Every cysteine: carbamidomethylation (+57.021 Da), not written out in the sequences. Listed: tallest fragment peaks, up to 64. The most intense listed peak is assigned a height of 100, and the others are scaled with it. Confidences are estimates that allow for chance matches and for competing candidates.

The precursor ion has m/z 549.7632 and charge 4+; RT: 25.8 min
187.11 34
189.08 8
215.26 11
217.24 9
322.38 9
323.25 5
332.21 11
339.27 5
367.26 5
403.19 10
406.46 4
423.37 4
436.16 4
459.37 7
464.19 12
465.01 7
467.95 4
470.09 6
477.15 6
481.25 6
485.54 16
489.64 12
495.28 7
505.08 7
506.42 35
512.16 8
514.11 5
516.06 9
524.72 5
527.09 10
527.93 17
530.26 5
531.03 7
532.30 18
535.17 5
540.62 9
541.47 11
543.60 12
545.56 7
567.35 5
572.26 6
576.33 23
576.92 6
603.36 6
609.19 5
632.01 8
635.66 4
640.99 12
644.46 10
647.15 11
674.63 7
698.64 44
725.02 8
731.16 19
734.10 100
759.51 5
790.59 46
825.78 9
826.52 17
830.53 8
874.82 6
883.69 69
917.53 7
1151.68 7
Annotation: 644.46 -> y(5), 759.51 -> y(6), 830.53 -> y(7), 917.53 -> y(8), 527.93 -> y(9)^2, 1151.68 -> y(10), 576.33 -> y(10)^2, 640.99 -> y(11)^2, 698.64 -> y(12)^2, 734.10 -> y(13)^2, 489.64 -> y(13)^3, 790.59 -> y(14)^2, 825.78 -> y(15)^2, 883.69 -> y(16)^2, 215.26 -> b(2), 725.02 -> y(13)-H2O^2, 187.11 -> a(2), 403.19 -> a(4)
Candidate sequences:
  TLSEDALADEPHSADGKFHR: confident, 99%
Modifications: none
Chemical formula: C93H142N28O34
Precursor mass error: -0.3 ppm
Share of listed intensity explained: 53%
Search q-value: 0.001
Measured neutral mass: 2195.024 Da

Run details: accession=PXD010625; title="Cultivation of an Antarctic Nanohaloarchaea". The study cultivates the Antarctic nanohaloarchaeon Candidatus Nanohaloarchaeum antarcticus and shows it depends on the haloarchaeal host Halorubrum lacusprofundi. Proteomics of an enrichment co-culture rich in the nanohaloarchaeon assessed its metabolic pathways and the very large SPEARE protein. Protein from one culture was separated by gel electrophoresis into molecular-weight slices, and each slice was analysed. The digest was prepared with trypsin. Run on Orbitrap Fusion Lumos. MS2 resolution: low (0.5 m/z tolerance).